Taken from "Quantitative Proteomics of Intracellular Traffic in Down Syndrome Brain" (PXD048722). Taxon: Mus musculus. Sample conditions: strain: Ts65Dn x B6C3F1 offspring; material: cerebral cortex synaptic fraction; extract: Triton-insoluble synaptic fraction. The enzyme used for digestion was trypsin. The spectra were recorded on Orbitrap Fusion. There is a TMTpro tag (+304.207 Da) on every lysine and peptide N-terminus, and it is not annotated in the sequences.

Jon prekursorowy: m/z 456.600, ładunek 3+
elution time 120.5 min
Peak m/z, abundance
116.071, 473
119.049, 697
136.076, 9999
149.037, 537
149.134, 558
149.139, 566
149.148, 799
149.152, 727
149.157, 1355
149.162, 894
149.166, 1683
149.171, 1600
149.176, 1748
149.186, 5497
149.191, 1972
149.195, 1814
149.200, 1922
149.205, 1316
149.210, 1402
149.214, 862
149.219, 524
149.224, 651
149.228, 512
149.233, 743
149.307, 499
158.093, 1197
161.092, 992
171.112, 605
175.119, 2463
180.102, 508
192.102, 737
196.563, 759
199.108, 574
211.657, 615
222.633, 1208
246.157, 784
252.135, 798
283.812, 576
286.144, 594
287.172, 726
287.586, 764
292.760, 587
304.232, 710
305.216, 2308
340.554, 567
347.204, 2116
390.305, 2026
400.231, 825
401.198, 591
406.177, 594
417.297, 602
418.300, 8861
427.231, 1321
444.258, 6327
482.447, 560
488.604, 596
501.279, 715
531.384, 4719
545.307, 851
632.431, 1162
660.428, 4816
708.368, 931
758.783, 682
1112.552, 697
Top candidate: LLEYTPTAR (0.99)
Mods: only the fixed ones
Chemical formula: C56[13C]7H103N13[15N]2O18
Monoisotopic mass: 1366.7781 Da
Matched intensity: 54%
Protein match: Glycogen synthase kinase-3 beta (Gsk3b, Q9WV60)
Location: 320-328
Order not fixed by the main ion series: none
Interpreted peaks:
imm(Y)	136.076
y1-NH3	158.093
internal TP-CO	171.112
y1	175.119
internal TP	199.108
y4^2	222.633
y2	246.157
intact tag	305.216
y3	347.204
a1	390.305
b1	418.300
y4-NH3	427.231
y4	444.258
b2	531.384
y5	545.307
a3	632.431
b3	660.428
y6	708.368